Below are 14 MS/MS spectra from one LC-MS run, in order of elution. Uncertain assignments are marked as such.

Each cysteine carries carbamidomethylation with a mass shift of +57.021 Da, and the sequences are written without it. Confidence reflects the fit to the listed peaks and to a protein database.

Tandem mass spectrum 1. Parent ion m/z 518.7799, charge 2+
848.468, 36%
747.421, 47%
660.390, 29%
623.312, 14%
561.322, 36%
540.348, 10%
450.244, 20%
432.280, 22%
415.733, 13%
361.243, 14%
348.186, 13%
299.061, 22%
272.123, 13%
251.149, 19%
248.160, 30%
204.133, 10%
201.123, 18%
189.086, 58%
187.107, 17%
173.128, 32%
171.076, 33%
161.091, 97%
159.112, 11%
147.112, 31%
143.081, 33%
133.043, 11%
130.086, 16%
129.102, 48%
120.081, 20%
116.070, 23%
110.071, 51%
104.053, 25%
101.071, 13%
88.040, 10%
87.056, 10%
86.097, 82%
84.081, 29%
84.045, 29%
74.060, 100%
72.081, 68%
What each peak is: -
Candidate: no peptide assigned

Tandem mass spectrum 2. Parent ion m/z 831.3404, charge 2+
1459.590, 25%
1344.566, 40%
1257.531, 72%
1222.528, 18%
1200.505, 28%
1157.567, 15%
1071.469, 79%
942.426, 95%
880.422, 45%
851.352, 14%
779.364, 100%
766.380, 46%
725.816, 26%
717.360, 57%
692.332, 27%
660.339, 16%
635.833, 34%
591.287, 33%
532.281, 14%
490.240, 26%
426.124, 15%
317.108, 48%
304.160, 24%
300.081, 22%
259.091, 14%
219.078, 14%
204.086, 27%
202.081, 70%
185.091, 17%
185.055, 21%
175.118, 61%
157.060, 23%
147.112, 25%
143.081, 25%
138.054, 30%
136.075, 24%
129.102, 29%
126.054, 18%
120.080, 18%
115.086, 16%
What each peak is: -
Candidate: none found

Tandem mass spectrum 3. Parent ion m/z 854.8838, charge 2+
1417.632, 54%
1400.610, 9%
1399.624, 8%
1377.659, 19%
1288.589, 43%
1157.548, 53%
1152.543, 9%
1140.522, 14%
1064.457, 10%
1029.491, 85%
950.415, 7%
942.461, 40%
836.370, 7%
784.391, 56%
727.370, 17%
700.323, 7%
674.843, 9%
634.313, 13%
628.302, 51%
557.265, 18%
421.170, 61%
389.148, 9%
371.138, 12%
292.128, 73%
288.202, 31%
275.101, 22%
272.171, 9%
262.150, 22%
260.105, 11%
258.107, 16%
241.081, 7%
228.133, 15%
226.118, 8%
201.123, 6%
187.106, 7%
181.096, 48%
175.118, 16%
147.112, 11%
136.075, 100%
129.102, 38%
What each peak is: -
Candidate: no reliable match

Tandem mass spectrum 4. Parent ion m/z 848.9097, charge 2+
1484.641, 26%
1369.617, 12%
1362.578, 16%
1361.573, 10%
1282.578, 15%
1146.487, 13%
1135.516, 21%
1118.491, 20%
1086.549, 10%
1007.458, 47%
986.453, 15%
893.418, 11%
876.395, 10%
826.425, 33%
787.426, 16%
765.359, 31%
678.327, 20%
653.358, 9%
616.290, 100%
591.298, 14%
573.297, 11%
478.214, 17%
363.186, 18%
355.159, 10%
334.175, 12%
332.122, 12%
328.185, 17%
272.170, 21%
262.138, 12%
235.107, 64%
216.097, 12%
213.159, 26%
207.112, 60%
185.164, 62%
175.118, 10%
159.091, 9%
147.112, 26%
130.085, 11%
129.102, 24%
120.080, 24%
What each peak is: -
Candidate: no reliable match

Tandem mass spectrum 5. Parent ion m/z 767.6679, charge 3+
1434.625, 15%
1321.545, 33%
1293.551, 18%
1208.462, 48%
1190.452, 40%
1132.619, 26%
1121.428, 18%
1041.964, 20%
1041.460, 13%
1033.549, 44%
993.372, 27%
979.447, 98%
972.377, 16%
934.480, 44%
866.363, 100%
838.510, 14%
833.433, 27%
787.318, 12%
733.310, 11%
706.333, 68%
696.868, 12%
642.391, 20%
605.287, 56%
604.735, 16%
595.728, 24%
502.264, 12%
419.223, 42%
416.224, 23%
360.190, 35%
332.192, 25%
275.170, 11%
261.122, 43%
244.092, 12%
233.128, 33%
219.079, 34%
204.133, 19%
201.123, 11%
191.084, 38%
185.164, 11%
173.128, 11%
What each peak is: -
Candidate: none found
A peptide near this m/z would explain some peaks: AAPYVVTGSVDQTVK/2 at m/z 767.91, with b5 502.26, y8 833.43, y9 934.48, y10 1033.55, y11 1132.62

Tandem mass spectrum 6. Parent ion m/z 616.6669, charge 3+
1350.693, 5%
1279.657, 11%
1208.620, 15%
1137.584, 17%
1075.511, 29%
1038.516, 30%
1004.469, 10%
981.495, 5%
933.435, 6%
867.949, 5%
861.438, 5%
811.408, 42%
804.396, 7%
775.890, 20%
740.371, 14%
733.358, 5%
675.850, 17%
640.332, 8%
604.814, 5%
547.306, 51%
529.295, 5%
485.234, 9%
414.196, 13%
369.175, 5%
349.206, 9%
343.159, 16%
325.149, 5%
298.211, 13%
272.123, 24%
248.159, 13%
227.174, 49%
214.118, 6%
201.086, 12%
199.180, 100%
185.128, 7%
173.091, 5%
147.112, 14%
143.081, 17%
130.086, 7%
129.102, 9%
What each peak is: -
Candidate: unassigned

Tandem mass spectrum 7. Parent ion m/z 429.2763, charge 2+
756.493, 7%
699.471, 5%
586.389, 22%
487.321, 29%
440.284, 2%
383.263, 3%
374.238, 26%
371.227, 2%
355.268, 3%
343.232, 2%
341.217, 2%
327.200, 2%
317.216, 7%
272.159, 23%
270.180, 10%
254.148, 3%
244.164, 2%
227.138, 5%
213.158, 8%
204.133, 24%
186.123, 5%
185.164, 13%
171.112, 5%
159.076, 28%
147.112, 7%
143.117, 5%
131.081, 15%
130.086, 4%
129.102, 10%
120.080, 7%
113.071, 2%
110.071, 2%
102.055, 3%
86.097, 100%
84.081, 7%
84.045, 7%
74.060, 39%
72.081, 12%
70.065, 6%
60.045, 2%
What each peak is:
  147.11 y1
  374.24 y3
  487.32 y4
  244.16 y4++
  586.39 y5
  343.23 y6++
  272.16 b3
  371.23 b4
  129.10 y1-H2O
  130.09 y1-NH3
  254.15 b3-H2O
  185.16 internal VL-CO
  213.16 internal VL
  327.20 internal VLN
  341.22 internal LNI
  440.28 internal VLNI
  72.08 Imm-V
  74.06 Imm-T
  84.08 Imm-K-NH3
  86.10 Imm-L/I
Candidate: ATVVLNIK
How sure: 75%
Next best: another sequence or form 25%

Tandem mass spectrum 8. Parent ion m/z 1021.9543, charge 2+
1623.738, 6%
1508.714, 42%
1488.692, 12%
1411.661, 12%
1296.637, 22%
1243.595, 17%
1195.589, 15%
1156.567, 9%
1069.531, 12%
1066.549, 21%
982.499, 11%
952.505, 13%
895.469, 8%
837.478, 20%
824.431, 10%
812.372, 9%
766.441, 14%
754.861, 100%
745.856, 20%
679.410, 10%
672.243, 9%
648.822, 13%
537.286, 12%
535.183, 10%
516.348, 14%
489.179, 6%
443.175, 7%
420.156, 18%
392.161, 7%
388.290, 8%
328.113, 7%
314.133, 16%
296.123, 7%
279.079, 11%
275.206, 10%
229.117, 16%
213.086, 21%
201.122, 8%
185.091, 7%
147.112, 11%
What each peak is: -
Candidate: no reliable match
A peptide near this m/z would explain some peaks: LLDGEGGGSISSSSLSSSSLSSSSASTVTSTTK/3 at m/z 1022.16, with y1 147.11, y5 537.29, y8 824.43, y9 895.47, y10 982.50, y11 1069.53, y12 1156.57, y13 1243.60

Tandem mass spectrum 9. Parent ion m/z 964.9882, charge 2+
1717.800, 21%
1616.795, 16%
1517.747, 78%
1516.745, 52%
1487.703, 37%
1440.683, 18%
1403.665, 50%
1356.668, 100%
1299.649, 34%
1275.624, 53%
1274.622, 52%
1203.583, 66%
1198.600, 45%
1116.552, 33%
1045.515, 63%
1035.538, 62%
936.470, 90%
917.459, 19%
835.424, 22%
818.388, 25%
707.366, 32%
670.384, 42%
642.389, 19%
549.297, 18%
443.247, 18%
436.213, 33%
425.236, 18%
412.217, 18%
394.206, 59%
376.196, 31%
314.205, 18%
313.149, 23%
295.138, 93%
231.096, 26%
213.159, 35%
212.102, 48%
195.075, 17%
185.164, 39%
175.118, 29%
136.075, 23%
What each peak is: -
Candidate: not identified

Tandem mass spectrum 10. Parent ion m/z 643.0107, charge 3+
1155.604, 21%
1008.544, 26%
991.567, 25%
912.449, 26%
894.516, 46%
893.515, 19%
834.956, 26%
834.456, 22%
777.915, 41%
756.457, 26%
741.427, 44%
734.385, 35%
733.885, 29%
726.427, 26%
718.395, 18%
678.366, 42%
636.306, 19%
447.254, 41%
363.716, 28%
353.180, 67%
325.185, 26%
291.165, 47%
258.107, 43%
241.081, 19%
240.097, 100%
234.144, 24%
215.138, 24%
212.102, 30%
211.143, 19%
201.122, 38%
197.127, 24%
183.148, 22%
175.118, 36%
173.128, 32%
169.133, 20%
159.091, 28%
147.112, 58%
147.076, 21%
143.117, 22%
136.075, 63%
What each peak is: -
Candidate: no peptide assigned

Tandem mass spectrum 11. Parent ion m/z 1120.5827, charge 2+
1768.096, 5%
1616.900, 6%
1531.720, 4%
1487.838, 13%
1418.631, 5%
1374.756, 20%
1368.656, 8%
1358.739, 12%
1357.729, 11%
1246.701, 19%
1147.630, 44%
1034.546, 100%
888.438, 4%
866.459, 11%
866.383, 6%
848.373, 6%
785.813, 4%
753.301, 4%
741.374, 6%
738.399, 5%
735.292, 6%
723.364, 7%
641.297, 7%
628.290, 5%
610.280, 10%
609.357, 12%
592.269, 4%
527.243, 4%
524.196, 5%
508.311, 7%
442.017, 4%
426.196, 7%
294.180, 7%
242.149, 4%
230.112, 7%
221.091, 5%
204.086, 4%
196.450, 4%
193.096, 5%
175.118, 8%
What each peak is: -
Candidate: unknown

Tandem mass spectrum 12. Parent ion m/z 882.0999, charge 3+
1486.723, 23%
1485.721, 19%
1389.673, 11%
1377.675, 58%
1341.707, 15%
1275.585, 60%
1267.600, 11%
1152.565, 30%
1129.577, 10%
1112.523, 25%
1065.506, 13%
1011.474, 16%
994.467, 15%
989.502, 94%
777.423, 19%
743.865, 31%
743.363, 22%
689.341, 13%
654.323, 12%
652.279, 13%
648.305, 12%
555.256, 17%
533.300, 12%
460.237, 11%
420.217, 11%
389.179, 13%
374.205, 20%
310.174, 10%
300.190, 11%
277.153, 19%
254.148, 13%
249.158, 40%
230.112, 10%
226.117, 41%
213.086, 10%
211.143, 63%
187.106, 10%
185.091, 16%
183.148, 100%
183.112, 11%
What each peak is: -
Candidate: not identified

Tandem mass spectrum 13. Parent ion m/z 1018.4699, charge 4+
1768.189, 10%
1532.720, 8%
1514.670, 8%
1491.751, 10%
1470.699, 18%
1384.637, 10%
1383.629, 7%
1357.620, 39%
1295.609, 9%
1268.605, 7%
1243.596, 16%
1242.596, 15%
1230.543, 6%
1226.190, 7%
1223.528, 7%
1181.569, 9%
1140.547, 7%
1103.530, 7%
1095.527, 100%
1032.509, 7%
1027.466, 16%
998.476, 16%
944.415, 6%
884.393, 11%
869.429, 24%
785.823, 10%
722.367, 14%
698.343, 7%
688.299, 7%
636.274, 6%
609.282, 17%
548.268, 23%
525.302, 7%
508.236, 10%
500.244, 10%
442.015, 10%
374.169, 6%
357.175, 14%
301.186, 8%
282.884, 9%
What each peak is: -
Candidate: unidentified

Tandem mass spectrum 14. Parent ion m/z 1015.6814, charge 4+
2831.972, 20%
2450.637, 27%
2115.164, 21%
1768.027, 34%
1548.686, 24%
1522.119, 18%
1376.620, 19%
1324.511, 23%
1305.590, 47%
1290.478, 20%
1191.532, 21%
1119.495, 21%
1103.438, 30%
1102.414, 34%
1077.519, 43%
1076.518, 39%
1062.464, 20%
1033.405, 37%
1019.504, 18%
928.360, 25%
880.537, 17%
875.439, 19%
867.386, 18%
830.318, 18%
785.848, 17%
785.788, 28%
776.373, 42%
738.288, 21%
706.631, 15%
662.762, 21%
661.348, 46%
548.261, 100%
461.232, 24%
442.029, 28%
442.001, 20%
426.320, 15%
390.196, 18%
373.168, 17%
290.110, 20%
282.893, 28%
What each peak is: -
Candidate: no confident match

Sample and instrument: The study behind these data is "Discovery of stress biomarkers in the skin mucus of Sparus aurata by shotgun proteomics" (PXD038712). The sample under study is from Sparus aurata. Sample details: material: skin mucus; treatment: hypoxia. The digestion used trypsin. Run on Q Exactive.